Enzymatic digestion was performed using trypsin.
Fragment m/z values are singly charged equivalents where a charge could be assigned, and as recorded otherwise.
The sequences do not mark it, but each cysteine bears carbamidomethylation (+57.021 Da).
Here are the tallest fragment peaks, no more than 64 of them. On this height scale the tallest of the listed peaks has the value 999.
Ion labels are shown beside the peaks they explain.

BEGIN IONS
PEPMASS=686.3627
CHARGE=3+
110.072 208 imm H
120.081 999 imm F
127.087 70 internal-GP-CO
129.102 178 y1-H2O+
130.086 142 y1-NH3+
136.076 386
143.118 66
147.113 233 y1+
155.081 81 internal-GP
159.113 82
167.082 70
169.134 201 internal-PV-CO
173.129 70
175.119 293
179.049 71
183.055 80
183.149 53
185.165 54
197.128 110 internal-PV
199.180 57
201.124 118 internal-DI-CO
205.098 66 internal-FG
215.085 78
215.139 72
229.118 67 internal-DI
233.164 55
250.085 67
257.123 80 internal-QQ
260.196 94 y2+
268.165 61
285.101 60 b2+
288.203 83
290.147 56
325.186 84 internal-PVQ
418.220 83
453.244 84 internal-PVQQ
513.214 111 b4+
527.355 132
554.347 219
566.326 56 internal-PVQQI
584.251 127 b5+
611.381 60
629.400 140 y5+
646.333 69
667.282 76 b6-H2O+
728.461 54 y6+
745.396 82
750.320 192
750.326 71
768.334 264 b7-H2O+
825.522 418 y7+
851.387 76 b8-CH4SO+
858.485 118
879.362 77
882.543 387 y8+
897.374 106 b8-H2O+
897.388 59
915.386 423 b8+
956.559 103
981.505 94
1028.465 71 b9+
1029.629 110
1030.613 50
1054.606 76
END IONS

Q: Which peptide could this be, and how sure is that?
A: HM[Oxidation]DIATTEIFGPVQQILK
Assignment confidence: secure

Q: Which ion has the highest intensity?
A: m/z 120.081 is assigned as imm F, that is, the immonium ion of phenylalanine.

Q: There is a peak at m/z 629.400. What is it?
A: The annotation at m/z 629.400 is y5+, which stands for the last 5 residues (QQILK), charge 1+.